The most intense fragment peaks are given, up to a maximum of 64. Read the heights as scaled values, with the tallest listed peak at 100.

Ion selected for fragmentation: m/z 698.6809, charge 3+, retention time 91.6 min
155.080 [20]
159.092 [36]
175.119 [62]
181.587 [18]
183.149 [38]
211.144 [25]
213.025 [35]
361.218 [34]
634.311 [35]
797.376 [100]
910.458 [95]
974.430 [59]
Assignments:
y1+ 175.119
y3+ 361.218
y6+ 634.311
y7+ 797.376
y8+ 910.458
b2+ 155.080
b8+ 974.430
int. PL-CO 183.149
int. PL 211.144
Imm-W 159.092
Sequence: GPFKEDWNPLLYGTDVSR
Confidence: 90%
PTMs: none
Elemental formula: C96H140N24O29
Calculated mass: 2093.0218 Da
Precursor error: -0.4 ppm
Intensity explained: 90%
Bonds covered: 7 of 17
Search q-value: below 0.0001
Measured neutral mass: 2093.021 Da

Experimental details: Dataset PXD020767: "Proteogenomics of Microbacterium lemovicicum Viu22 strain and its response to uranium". The sample is from Microbacterium sp. LEw-1055. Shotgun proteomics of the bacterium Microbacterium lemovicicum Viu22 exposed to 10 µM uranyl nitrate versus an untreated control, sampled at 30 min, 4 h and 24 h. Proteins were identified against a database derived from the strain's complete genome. Experimental condition: strain: Viu22. Proteolysis: trypsin. MS/MS acquired on Q Exactive HF.